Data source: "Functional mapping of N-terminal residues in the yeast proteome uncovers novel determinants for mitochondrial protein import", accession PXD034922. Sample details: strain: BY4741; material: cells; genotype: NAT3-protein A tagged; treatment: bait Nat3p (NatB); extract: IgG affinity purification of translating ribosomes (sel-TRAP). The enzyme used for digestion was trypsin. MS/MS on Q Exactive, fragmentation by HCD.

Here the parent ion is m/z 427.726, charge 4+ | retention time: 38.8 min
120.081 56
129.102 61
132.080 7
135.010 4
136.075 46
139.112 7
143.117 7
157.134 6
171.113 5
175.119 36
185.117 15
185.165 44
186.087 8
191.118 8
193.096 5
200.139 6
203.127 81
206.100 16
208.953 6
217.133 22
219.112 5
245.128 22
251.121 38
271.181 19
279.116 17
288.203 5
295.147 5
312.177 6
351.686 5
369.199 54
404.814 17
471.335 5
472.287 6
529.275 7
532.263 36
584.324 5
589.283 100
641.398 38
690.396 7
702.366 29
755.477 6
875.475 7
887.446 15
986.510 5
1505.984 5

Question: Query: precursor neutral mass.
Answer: Neutral mass = 4 × (m/z − 1.00728) = 1706.875 Da.

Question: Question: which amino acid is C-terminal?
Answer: R, that is, arginine.

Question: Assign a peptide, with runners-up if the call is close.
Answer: MFAKPFVGQLGYGHR [0.99]

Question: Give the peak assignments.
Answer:
ion	m/z
immonium F	120.081
immonium Y	136.075
int(LG-CO)	143.117
int(LG)	171.113
y1	175.119
int(GQ)	186.087
int(FA-CO)	191.118
int(AK)	200.139
int(PF-CO)	217.133
int(FA)	219.112
int(PF)	245.128
a2	251.121
b2	279.116
y5^2	295.147
y2	312.177
y6^2	351.686
y3	369.199
int(KPFV)	472.287
int(PFVGQ)	529.275
y4	532.263
y5	589.283
y6	702.366
y8	887.446
y9	986.510

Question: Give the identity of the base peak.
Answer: m/z 589.283 represents y5, namely the last 5 residues (GYGHR), charge 1+.

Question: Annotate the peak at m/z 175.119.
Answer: m/z 175.119 is due to y1, that is, the last residue (R), charge 1+.

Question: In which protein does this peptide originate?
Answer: Protein SOF1 (SOF1, P33750), residues 53 to 67.

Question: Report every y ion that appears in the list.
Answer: y1, y2, y3, y4, y5, y6, y8 and y9.